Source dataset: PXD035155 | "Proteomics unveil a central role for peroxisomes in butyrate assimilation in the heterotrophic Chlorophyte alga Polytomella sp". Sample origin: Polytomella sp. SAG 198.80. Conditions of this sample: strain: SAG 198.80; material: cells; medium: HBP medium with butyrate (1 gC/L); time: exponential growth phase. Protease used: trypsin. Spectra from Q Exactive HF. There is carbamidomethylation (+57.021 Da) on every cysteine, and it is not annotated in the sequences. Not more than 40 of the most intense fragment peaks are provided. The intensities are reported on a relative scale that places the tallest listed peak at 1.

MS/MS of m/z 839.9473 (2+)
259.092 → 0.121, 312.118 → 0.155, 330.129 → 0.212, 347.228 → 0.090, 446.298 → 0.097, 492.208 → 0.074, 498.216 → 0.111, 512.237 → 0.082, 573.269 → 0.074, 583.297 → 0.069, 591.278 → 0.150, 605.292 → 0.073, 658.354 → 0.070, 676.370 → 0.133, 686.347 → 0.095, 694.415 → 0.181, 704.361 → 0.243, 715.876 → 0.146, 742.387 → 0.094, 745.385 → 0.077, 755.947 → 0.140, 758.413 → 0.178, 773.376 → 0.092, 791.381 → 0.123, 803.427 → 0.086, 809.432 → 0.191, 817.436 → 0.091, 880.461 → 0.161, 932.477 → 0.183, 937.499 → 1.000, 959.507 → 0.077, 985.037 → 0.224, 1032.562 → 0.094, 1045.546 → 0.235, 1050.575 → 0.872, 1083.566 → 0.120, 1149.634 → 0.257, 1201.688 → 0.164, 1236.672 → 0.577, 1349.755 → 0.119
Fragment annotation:
347.228 → y3
446.298 → y4
694.415 → y6
809.432 → y7
880.461 → y8
937.499 → y9
1050.575 → y10
1149.634 → y11
1236.672 → y12
1349.755 → y13
259.092 → b2
330.129 → b3
742.387 → b7
1032.562 → y10-18
312.118 → b3-18
512.237 → b5-18
ID: EEALSVLGADTFVISK (99%)
Modified residues: none
Theoretical neutral mass: 1677.8825 Da
Error: -1.5 ppm
Intensity explained: 59%
Cleavages seen: 11 of 15
Protein: Enoyl reductase (ER) domain-containing protein (PPAR00522_LOCUS9525, A0A7S0UZI6)
Residues whose order the peaks leave open: T11-F12, I14-K16